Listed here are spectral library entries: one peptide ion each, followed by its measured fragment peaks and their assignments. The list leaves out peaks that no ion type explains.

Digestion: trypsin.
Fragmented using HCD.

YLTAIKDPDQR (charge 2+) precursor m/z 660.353
136.076 ... 5092 <imm. Y>
145.098 ... 430 <internal TA-CO>
173.093 ... 810 <internal TA>
175.120 ... 1721 <y1>
215.140 ... 249 <internal LT>
242.187 ... 435 <internal IK>
249.161 ... 4675 <a2>
268.166 ... 489 <internal LTA-H2O>
277.156 ... 2636 <b2>
285.169 ... 281 <y2-H2O>
286.177 ... 528 <internal LTA>
303.179 ... 9789 <y2>
360.194 ... 1323 <b3-H2O>
378.203 ... 1450 <b3>
379.696 ... 465 <y6^2>
421.247 ... 274 <a4>
428.252 ... 298 <internal AIKD>
431.231 ... 1808 <b4-H2O>
436.235 ... 497 <y7^2>
449.245 ... 1174 <b4>
456.211 ... 346 <internal KDPD>
471.756 ... 534 <y8^2>
498.231 ... 224 <y4-NH3>
515.259 ... 9999 <y4>
522.278 ... 1170 <y9^2>
578.823 ... 523 <y10^2>
630.285 ... 1783 <y5>
651.347 ... 333 <precursor-H2O^2>
758.381 ... 3459 <y6>
787.442 ... 354 <b7-H2O>
805.448 ... 1078 <b7>
871.466 ... 2285 <y7>
942.504 ... 1979 <y8>
1017.530 ... 554 <b9>
1043.552 ... 2834 <y9>
Estimated confidence: almost certain, 99%